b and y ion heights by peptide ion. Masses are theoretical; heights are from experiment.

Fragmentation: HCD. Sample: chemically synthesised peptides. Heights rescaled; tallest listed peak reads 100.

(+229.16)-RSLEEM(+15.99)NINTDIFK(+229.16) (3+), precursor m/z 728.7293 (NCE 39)
193.639 : 2 b1 2+
237.155 : 4 b2 2+
262.176 : 1 y2 2+
293.697 : 3 b3 2+
358.219 : 20 b4 2+
376.276 : 71 y1
386.271 : 7 b1
422.740 : 42 b5 2+
496.258 : 19 b6 2+
523.344 : 100 y2
553.279 : 31 b7 2+
597.340 : 1 y8 2+
609.821 : 4 b8 2+
636.428 : 40 y3
666.843 : 6 b9 2+
715.430 : 6 b4
735.379 : 2 y10 2+
751.455 : 22 y4
774.880 : 7 b11 2+
844.473 : 9 b5
852.503 : 14 y5
966.546 : 16 y6
991.508 : 2 b6
1079.630 : 1 y7
1105.551 : 3 b7

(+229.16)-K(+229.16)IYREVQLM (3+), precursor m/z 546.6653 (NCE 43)
150.058 : 100 y1
263.142 : 25 y2
294.218 : 31 b1 2+
350.760 : 59 b2 2+
432.291 : 50 b3 2+
510.342 : 25 b4 2+
574.863 : 62 b5 2+
624.397 : 78 b6 2+
688.427 : 59 b7 2+
700.512 : 6 b2
938.476 : 9 y7
1051.560 : 12 y8

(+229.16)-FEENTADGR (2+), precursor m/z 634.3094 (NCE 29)
175.119 : 5 y1
232.140 : 100 y2
347.167 : 10 y3
377.239 : 4 b1
418.204 : 1 y4
506.281 : 6 b2
519.252 : 1 y5
633.295 : 5 y6
635.324 : 11 b3
749.367 : 3 b4
762.338 : 3 y7
850.414 : 4 b5
891.380 : 3 y8
921.452 : 9 b6
1036.479 : 63 b7
1093.500 : 3 b8

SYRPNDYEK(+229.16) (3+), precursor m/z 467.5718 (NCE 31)
251.103 : 9 b2
309.653 : 1 b5 2+
334.694 : 2 y3 2+
367.167 : 8 b6 2+
376.276 : 100 y1
407.204 : 18 b3
448.698 : 4 b7 2+
497.756 : 1 y6 2+
505.318 : 100 y2
575.806 : 18 y7 2+
618.299 : 10 b5
657.338 : 5 y8 2+
668.382 : 13 y3
733.326 : 90 b6
783.409 : 4 y4
896.390 : 10 b7
994.504 : 2 y6

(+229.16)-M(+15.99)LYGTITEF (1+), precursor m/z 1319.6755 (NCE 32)
377.206 : 80 b1
396.177 : 4 y3
490.290 : 66 b2
653.353 : 71 b3
710.374 : 39 b4
811.422 : 100 b5
830.393 : 4 y7
924.506 : 50 b6
1025.554 : 27 b7
1154.596 : 28 b8

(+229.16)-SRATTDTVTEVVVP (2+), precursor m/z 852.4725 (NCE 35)
116.071 : 8 y1
215.139 : 3 y2
481.759 : 2 b7 2+
531.293 : 3 b8 2+
581.817 : 11 b9 2+
646.338 : 100 b10 2+
695.872 : 51 b11 2+
745.407 : 15 b12 2+
794.941 : 2 b13 2+
861.463 : 2 b6
962.510 : 2 b7
1061.579 : 2 b8
1291.669 : 8 b10
1390.738 : 5 b11
1489.806 : 2 b12

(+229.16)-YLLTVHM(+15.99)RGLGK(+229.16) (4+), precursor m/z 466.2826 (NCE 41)
348.538 : 2 y7 3+
376.276 : 16 y1
380.256 : 7 y5 2+
393.234 : 91 b1
433.297 : 26 y2
453.773 : 4 y6 2+
506.318 : 100 b2
522.303 : 8 y7 2+
546.381 : 6 y3
571.837 : 2 y8 2+
603.403 : 19 y4
619.402 : 45 b3
622.361 : 7 y9 2+
720.449 : 20 b4
819.518 : 3 b5

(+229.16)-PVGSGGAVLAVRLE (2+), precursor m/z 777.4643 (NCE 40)
148.060 : 12 y1
261.145 : 21 y2
417.246 : 14 y3
426.291 : 57 b2
483.313 : 21 b3
570.345 : 18 b4
587.351 : 14 y5
647.396 : 87 b12 2+
684.388 : 18 b6
700.435 : 15 y6
755.425 : 100 b7
854.493 : 77 b8
927.562 : 14 y9
967.577 : 29 b9
984.584 : 31 y10
1038.615 : 35 b10
1071.616 : 15 y11
1128.637 : 57 y12
1137.683 : 26 b11
1227.706 : 22 y13

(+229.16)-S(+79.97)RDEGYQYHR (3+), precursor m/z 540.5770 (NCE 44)
175.119 : 100 y1
277.138 : 4 b2 2+
312.178 : 23 y2
475.241 : 19 y3
603.300 : 19 y4
766.363 : 8 y5
823.385 : 13 y6
952.427 : 6 y7

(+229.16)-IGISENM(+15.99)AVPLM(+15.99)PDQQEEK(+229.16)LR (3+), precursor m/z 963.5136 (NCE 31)
175.119 : 12 y1
288.203 : 2 y2
323.234 : 12 y3 2+
343.254 : 23 b1
387.755 : 12 y4 2+
400.276 : 10 b2
452.277 : 2 y5 2+
513.360 : 32 b3
516.306 : 2 y6 2+
580.335 : 78 y7 2+
600.392 : 11 b4
637.849 : 1 y8 2+
645.461 : 3 y3
686.375 : 45 y9 2+
729.434 : 21 b5
759.893 : 10 y10 2+
774.503 : 4 y4
843.477 : 32 b6
864.961 : 100 y12 2+
903.546 : 4 y5
914.495 : 10 y13 2+
950.014 : 4 y14 2+
990.513 : 10 b7
1031.605 : 5 y6
1061.550 : 42 b8
1080.553 : 3 y16 2+
1145.074 : 2 y17 2+
1159.663 : 14 y7
1160.618 : 82 b9
1188.590 : 4 y18 2+
1245.132 : 1 y19 2+
1257.671 : 2 b10
1273.643 : 5 y20 2+
1301.169 : 1 b19 2+
1357.711 : 4 b20 2+
1370.755 : 6 b11
1371.743 : 60 y9
1517.791 : 3 b12
1518.778 : 8 y10
1631.862 : 2 y11
1728.915 : 27 y12

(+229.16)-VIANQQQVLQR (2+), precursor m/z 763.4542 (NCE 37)
175.119 : 62 y1
303.178 : 10 y2
329.239 : 100 b1
416.262 : 14 y3
442.323 : 58 b2
513.360 : 35 b3
515.330 : 9 y4
627.403 : 29 b4
643.389 : 9 y5
755.461 : 42 b5
771.447 : 12 y6
883.520 : 28 b6
899.506 : 13 y7
1011.578 : 29 b7
1013.549 : 28 y8
1084.586 : 61 y9
1110.647 : 17 b8
1197.670 : 80 y10
1223.731 : 7 b9

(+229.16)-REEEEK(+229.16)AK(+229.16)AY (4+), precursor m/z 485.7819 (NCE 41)
182.081 : 96 y1
193.639 : 34 b1 2+
253.118 : 14 y2
258.161 : 18 b2 2+
322.682 : 58 b3 2+
386.271 : 53 b1
387.203 : 51 b4 2+
444.250 : 26 b7 3+
451.724 : 39 b5 2+
515.314 : 15 b2
519.839 : 37 y5 2+
584.361 : 53 y6 2+
610.376 : 79 y3
630.353 : 32 b6 2+
644.357 : 24 b3
648.882 : 38 y7 2+
665.872 : 72 b7 2+
681.413 : 100 y4
713.403 : 22 y8 2+
773.399 : 36 b4
777.924 : 29 y9 2+
902.442 : 87 b5